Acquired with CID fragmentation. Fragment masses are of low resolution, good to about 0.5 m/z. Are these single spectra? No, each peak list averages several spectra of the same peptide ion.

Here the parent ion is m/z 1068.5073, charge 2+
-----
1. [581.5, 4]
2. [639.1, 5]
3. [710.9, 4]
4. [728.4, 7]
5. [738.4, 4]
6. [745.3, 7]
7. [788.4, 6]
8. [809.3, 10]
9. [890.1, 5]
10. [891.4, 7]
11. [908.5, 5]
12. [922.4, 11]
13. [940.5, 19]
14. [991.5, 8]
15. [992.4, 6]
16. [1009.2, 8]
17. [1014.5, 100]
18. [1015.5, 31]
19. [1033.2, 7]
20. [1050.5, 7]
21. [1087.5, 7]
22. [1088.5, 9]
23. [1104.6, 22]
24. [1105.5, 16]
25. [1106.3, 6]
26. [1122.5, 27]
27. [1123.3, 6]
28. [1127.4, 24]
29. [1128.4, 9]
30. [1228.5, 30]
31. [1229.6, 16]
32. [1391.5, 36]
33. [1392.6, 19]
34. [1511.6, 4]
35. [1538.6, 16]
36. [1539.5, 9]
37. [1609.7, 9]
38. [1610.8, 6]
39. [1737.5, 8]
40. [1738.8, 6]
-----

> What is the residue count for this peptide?
Its length is 17 residues.

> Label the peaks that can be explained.
- y5+, 788.4
- y7+, 1014.5
- y8+, 1127.4
- y9+, 1228.5
- y10+, 1391.5
- y11+, 1538.6
- y12+, 1609.7
- b7+, 745.3
- b8+, 908.5
- b10+, 1122.5
- b13+, 1511.6
- b7-NH3+, 728.4
- b8-NH3+, 891.4
- b9-H2O+, 991.5
- b10-H2O+, 1104.6
- y7+ iso1, 1015.5
- b10-H2O+ iso1, 1105.5
- b10+ iso1, 1123.3
- y8+ iso1, 1128.4
- y9+ iso1, 1229.6
- y10+ iso1, 1392.6
- y11+ iso1, 1539.5
- y12+ iso1, 1610.8

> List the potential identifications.
GNQVQAFYTLPEYEYWK (confident, 99%)

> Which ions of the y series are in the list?
y5, y7, y8, y9, y10, y11 and y12.